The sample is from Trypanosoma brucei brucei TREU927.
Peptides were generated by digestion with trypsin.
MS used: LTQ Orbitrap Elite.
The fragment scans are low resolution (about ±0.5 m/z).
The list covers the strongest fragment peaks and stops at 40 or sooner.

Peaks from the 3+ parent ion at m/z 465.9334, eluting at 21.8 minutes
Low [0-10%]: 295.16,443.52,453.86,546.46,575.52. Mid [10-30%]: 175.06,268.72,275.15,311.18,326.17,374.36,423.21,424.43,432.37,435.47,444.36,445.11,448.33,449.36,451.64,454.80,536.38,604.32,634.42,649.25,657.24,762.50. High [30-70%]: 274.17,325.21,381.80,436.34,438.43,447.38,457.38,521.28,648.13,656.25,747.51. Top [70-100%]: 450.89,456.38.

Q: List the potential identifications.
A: REHLLLLNTMR
Confidence: confident, 99%

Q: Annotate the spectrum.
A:
175.06,y1+
268.72,b4++
325.21,b5++
374.36,y6++
381.80,b6++
423.21,b3+
438.43,b7++
521.28,y4+
536.38,b4+
634.42,y5+
747.51,y6+
762.50,b6+

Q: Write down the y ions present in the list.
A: y1, y4, y5 and y6.

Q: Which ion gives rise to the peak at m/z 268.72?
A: The ion b4++ accounts for m/z 268.72: the first 4 residues (REHL), charge 2+.